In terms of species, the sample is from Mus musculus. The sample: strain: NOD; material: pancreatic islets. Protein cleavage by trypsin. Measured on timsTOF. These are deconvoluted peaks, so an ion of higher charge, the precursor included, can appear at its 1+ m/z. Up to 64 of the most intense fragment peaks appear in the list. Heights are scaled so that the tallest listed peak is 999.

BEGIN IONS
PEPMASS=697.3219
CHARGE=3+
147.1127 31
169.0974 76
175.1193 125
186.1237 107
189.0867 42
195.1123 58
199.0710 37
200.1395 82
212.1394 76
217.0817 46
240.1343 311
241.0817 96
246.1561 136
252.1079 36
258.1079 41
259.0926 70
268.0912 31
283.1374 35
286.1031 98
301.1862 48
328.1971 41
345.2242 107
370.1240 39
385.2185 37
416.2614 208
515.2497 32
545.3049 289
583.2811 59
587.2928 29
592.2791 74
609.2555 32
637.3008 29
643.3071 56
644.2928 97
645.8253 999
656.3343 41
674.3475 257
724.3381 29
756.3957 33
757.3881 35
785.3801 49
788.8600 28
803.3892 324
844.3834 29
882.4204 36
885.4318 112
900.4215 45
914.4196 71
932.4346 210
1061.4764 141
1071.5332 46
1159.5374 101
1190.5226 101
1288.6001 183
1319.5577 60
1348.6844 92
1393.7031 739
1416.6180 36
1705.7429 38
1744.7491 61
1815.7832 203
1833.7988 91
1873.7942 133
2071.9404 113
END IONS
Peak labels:
m/z 803.3892: y7+
m/z 240.1343: b2-NH3+
m/z 545.3049: y5+
m/z 674.3475: y6+
m/z 932.4346: y8+
m/z 416.2614: y4+
m/z 1815.7832: y15-H2O+
m/z 1061.4764: y9+
m/z 246.1561: y2+
m/z 175.1193: y1+
m/z 345.2242: y3+
m/z 1190.5226: y10+
m/z 644.2928: b10++
m/z 241.0817: internal EE-H2O
m/z 1833.7988: y15+
m/z 914.4196: y8-H2O+
m/z 259.0926: internal EE
m/z 1319.5577: y11+
m/z 643.3071: b5+
m/z 785.3801: y7-H2O+
m/z 328.1971: y3-NH3+
m/z 258.1079: internal QE
m/z 656.3343: y6-H2O+
m/z 1705.7429: y14+
m/z 385.2185: b3+
m/z 1416.6180: b11+
m/z 515.2497: b8++
m/z 724.3381: y12++
m/z 788.8600: y13++
Peptide candidates:
* [+57.0215]-AKQEEKEEEEEEEAVAR - moderate